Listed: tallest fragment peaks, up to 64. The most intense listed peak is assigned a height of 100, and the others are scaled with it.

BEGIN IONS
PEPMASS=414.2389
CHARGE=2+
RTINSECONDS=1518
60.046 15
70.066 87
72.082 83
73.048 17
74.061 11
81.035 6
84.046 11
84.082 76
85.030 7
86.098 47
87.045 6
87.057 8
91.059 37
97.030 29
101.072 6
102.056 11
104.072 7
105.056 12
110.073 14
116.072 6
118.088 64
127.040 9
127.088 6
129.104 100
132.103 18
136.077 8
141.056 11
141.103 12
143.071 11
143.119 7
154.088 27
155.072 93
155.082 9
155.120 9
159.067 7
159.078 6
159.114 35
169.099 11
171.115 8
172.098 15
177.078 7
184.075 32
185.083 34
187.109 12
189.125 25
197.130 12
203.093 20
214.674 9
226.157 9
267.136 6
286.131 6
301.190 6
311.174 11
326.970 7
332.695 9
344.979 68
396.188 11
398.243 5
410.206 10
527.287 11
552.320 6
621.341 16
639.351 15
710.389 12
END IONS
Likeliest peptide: KTAPPGSAV
Confidence in the match: 98%
Chemical formula: C36H62N10O12
Theoretical neutral mass: 826.4549 Da
Intensity explained: 35%
Species: Homo sapiens
Neutral mass: 826.463 Da
Residues the ladder does not order: K1-A3, P5-G6
Fragment annotation: y1 (118.088); y2 (189.125); y6 (527.287); b3 (301.190); b4 (398.243); b6 (552.320); b7 (639.351); b8 (710.389); y2-H2O (171.115); b7-H2O (621.341); b7-H2O(2+) (311.174); int. PPGSA (410.206); immonium S (60.046); immonium P (70.066); immonium V (72.082); immonium T (74.061); immonium K-NH3 (84.082)

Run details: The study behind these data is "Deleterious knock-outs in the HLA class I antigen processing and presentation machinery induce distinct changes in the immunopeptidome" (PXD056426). Taxonomy: Homo sapiens. Sample details: strain: HAP1; material: cultured cells; extract: HLA class I immunopeptides (W6/32 immunoprecipitation). The peptides were measured without protease digestion. Measured on Q Exactive HF (HCD).